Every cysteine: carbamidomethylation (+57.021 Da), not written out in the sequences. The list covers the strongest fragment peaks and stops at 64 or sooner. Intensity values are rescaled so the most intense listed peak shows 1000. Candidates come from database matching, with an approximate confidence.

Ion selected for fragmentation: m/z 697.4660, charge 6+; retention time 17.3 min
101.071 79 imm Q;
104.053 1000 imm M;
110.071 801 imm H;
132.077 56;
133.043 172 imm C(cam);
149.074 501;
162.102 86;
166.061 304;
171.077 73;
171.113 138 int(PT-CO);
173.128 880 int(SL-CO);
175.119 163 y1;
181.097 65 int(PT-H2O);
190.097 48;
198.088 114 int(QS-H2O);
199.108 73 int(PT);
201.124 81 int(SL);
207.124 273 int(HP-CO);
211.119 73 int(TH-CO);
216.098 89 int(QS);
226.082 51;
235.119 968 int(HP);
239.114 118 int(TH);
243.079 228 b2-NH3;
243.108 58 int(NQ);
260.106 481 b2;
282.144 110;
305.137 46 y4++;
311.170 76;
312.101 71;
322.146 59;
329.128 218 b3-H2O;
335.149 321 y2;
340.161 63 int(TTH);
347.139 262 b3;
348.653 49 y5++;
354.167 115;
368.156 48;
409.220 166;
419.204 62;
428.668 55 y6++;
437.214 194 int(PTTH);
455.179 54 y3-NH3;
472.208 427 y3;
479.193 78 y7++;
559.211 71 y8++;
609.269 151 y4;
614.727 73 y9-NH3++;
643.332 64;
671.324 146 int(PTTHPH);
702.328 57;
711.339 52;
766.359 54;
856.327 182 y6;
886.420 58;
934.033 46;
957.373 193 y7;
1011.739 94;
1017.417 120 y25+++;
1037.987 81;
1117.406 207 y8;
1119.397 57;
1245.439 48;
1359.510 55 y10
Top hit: MQSLPTTHPHPHSSSRPQSHTSNQCNQCTCSHHCR [0.90]
Modified residues: only the fixed ones; Elemental formula: C164H255N63O57S5; Calculated monoisotopic mass: 4178.7595 Da; Mass error: -1.7 ppm; Explained intensity: 78%; Cleavages seen: 12 of 34; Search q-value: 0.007; Species: Mus musculus; Order not shown by the fragments: M1-Q2, L4-H10, P11-C25, N26-Q27

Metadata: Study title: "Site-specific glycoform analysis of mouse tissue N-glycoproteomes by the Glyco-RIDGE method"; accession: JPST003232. The biological material was derived from Mus musculus. Sample conditions: material: testis. Digestion of the proteins employed trypsin. Source instrument: LTQ Orbitrap Velos.